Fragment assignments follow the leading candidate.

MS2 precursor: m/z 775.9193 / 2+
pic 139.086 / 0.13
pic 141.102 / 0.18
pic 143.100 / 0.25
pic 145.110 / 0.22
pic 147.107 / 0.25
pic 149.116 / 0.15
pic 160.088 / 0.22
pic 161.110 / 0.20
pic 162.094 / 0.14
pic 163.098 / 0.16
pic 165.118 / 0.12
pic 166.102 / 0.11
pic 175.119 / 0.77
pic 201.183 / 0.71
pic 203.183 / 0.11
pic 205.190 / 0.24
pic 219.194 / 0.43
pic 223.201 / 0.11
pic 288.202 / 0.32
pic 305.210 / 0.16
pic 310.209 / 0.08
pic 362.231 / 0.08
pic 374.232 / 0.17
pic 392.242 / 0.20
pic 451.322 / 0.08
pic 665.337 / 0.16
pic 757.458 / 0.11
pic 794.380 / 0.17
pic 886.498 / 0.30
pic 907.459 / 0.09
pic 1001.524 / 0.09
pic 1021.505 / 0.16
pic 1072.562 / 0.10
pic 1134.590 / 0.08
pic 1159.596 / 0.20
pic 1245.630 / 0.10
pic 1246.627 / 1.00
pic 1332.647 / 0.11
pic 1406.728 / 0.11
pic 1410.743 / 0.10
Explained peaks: y1 +R (175.119), y6 (757.458), y7 +E (886.498), y8 +D (1001.524), y9 +A (1072.562), y10 +S (1159.596), b1 +[+304.2054]-S (392.242), b4 +SAD (665.337), b5 +E (794.380), b6 +I (907.459), b7 +N (1021.505), b8 +L (1134.590), whole tag (305.210)
Best match: [+304.2054]-SSADEINLIER [0.99]
Modifications: an iTRAQ 8-plex tag on the N-terminus; Precursor error: -0.9 ppm; Bonds covered: 9 of 10; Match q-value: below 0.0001; Source protein: Dmx-like 2 (A0A3Q1G2Q7); Protein positions: 1815-1825; Precursor neutral mass: 1549.824 Da; Order not fixed by the main ion series: I9-E10

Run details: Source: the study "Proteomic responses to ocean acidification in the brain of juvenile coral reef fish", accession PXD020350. Origin (species): Acanthochromis polyacanthus. The sample: material: whole brain; time: juvenile, 5 weeks old; extract: protein, tryptic peptides, SCX fractionated; mixed channels: control and elevated CO2 (short-term, long-term, inter-generational) for sensitive and tolerant parental phenotypes. Digestion of the proteins employed trypsin. MS instrument: Q Exactive HF.